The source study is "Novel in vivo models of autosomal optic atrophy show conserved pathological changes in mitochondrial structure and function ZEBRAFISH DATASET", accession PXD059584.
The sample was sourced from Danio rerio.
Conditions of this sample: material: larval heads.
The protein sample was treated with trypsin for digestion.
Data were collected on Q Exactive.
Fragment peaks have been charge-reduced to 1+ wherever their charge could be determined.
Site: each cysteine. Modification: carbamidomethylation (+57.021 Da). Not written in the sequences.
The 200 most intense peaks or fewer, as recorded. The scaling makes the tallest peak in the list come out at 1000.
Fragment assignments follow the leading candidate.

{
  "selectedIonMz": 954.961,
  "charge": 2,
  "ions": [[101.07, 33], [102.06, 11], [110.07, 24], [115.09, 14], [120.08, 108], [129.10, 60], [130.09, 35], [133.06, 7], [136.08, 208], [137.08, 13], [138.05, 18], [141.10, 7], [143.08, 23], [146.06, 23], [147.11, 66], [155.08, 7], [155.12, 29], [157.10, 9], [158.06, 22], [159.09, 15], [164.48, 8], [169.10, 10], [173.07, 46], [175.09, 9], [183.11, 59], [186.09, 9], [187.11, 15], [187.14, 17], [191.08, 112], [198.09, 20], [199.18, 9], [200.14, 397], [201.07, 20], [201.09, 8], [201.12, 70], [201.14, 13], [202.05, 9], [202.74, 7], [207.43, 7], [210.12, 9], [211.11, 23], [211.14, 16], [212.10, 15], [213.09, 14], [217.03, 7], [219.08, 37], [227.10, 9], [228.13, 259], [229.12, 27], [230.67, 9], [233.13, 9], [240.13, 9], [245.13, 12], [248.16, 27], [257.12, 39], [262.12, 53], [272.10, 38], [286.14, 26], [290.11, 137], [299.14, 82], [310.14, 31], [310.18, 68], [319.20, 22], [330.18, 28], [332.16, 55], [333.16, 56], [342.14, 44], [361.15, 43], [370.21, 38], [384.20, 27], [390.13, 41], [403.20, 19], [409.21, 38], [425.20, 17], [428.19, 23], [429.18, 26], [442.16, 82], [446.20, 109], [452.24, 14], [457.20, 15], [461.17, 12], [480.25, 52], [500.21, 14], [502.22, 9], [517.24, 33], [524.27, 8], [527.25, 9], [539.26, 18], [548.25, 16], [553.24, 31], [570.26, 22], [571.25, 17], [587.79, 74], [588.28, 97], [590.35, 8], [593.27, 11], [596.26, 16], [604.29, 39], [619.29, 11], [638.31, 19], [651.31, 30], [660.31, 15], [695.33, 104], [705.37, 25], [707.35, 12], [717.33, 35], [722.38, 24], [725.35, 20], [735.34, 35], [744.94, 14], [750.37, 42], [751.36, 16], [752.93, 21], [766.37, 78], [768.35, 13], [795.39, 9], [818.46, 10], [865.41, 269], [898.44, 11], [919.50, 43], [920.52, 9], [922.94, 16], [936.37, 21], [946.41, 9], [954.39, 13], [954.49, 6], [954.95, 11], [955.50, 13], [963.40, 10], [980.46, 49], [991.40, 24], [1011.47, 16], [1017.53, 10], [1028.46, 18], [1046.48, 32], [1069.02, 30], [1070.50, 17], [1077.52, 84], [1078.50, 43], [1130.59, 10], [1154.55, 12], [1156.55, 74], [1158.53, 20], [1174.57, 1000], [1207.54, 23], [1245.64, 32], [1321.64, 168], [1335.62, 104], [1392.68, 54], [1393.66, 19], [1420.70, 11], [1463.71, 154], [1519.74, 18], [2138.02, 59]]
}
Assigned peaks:
147.11: y1 +K
310.18: y2 +Y
425.20: y3 +D
524.27: y4 +V
638.31: y5 +N
695.33: y6 +G
766.37: y7 +A
980.46: y9 +DV
1077.52: y10 +P
539.26: y10 2+
1174.57: y11 +P
587.79: y11 2+
1321.64: y12 +F
1392.68: y13 +A
1463.71: y14 +A
228.13: b2 +NL
446.20: b3 +W[Dioxidation]
517.24: b4 +A
588.28: b5 +A
735.34: b6 +F
129.10: y1-H2O
130.09: y1-NH3
210.12: b2-H2O
211.11: b2-NH3
428.19: b3-H2O
429.18: b3-NH3
500.21: b4-NH3
570.26: b5-H2O
571.25: b5-NH3
717.33: b6-H2O
200.14: a2
707.35: a6
115.09: int AA-CO
143.08: int AA
213.09: int PD
245.13: int FP
262.12: int W[Dioxidation]A-CO
286.14: int DVA
290.11: int W[Dioxidation]A
310.14: int PPD
332.16: int LW[Dioxidation]
361.15: int W[Dioxidation]AA
403.20: int LW[Dioxidation]A
409.21: int PPDV
480.25: int PPDVA
120.08: Imm-F
136.08: Imm-Y
159.09: Imm-W
137.08: Imm-Y isotope
Top candidate: NLW[Dioxidation]AAFPPDVAGNVDYK - good, 90%
Mods: dioxidation on W3
Bonds covered: 14 of 16
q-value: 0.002
Neutral mass: 1907.907 Da
Stretches of unproven order: N1-L2, D9-V10